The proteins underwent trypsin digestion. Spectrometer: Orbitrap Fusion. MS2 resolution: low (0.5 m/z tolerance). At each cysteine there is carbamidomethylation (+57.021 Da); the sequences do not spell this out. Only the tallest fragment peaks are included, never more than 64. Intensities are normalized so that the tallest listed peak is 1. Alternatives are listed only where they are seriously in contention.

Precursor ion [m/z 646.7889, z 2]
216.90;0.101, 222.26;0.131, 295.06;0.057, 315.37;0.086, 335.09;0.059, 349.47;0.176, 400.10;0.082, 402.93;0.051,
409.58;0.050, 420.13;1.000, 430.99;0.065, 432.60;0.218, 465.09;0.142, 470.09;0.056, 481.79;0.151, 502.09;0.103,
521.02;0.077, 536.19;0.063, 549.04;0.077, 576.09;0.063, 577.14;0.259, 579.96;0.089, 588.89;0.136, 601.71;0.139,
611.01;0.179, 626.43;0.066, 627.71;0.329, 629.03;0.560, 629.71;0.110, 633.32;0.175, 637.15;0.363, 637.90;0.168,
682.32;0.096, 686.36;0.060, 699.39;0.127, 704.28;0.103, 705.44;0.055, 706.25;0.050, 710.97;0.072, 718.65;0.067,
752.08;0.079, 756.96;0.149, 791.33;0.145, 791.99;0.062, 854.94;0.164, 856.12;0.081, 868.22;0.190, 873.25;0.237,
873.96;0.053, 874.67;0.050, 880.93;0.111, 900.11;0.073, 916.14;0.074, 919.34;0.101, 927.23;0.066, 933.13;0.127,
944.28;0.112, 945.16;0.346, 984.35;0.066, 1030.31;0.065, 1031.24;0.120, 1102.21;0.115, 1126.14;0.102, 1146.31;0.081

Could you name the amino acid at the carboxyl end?
It is arginine (R).

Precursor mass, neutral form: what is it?
Applying (m/z − 1.00728) × 2 yields 1291.563 Da.

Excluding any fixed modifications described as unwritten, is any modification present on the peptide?
Negative.

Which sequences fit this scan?
DEEQSQGVASSR
Probability correct: 0.99

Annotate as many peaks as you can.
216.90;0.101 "a2", 222.26;0.131 "unassigned", 295.06;0.057 "unassigned", 315.37;0.086 "unassigned", 335.09;0.059 "unassigned", 349.47;0.176 "unassigned", 400.10;0.082 "unassigned", 402.93;0.051 "unassigned",
409.58;0.050 "unassigned", 420.13;1.000 "y4", 430.99;0.065 "unassigned", 432.60;0.218 "unassigned", 465.09;0.142 "unassigned", 470.09;0.056 "unassigned", 481.79;0.151 "unassigned", 502.09;0.103 "b4",
521.02;0.077 "unassigned", 536.19;0.063 "unassigned", 549.04;0.077 "unassigned", 576.09;0.063 "y6", 577.14;0.259 "unassigned", 579.96;0.089 "unassigned", 588.89;0.136 "unassigned", 601.71;0.139 "unassigned",
611.01;0.179 "unassigned", 626.43;0.066 "unassigned", 627.71;0.329 "unassigned", 629.03;0.560 "unassigned", 629.71;0.110 "unassigned", 633.32;0.175 "unassigned", 637.15;0.363 "unassigned", 637.90;0.168 "unassigned",
682.32;0.096 "unassigned", 686.36;0.060 "y7-H2O", 699.39;0.127 "unassigned", 704.28;0.103 "y7", 705.44;0.055 "y7 iso1", 706.25;0.050 "unassigned", 710.97;0.072 "unassigned", 718.65;0.067 "unassigned",
752.08;0.079 "unassigned", 756.96;0.149 "unassigned", 791.33;0.145 "y8", 791.99;0.062 "unassigned", 854.94;0.164 "unassigned", 856.12;0.081 "unassigned", 868.22;0.190 "unassigned", 873.25;0.237 "b8",
873.96;0.053 "unassigned", 874.67;0.050 "unassigned", 880.93;0.111 "unassigned", 900.11;0.073 "unassigned", 916.14;0.074 "unassigned", 919.34;0.101 "y9", 927.23;0.066 "b9-NH3", 933.13;0.127 "unassigned",
944.28;0.112 "b9", 945.16;0.346 "unassigned", 984.35;0.066 "unassigned", 1030.31;0.065 "y10-H2O", 1031.24;0.120 "b10", 1102.21;0.115 "unassigned", 1126.14;0.102 "unassigned", 1146.31;0.081 "unassigned"

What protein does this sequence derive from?
AAA+ ATPase domain-containing protein (KP509_22G054100, A0A8T2S842), residues 88 to 99.

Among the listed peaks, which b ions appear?
b4, b8, b9 and b10.

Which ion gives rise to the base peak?
The ion y4 gives the peak at m/z 420.13; it corresponds to the last 4 residues (ASSR), charge 1+.

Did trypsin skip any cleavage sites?
No missed sites.